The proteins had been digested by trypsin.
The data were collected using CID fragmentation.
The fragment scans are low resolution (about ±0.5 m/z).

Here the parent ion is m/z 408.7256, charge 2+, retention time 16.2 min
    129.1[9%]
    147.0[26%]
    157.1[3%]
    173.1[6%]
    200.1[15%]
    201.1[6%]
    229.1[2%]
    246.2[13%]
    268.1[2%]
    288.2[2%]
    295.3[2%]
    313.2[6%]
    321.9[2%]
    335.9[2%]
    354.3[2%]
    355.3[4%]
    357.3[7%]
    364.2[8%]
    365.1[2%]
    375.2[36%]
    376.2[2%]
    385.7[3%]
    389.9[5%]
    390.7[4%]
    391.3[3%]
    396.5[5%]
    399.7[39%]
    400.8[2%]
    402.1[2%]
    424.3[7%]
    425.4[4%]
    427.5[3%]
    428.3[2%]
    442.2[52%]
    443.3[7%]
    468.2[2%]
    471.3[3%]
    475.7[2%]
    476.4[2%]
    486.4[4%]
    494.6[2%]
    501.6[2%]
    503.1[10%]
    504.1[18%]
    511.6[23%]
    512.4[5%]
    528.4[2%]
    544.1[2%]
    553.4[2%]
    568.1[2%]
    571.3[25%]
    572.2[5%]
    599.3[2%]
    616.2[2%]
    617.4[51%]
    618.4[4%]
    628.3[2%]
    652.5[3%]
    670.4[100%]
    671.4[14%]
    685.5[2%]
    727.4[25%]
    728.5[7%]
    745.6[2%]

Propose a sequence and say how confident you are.
AKLEEVGA (99%)

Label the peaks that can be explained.
129.1 is y2-H2O, 147.0 is y2, 200.1 is b2, 246.2 is y3, 295.3 is b3-H2O, 313.2 is b3, 357.3 is y4-H2O, 375.2 is y4, 376.2 is y4 iso1, 399.7 is prec-H2O^2, 424.3 is b4-H2O, 442.2 is b4, 443.3 is b4 iso1, 504.1 is y5, 571.3 is b5, 572.2 is b5 iso1, 599.3 is y6-H2O, 617.4 is y6, 618.4 is y6 iso1, 670.4 is b6, 671.4 is b6 iso1, 727.4 is b7, 728.5 is b7 iso1

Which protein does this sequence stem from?
Large ribosomal subunit protein bL12 (rplL, P02394), residues 111 to 118.

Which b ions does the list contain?
b2, b3, b4, b5, b6 and b7.

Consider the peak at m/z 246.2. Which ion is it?
The peak at m/z 246.2 is the ion y3, which here means the last 3 residues (VGA), charge 1+.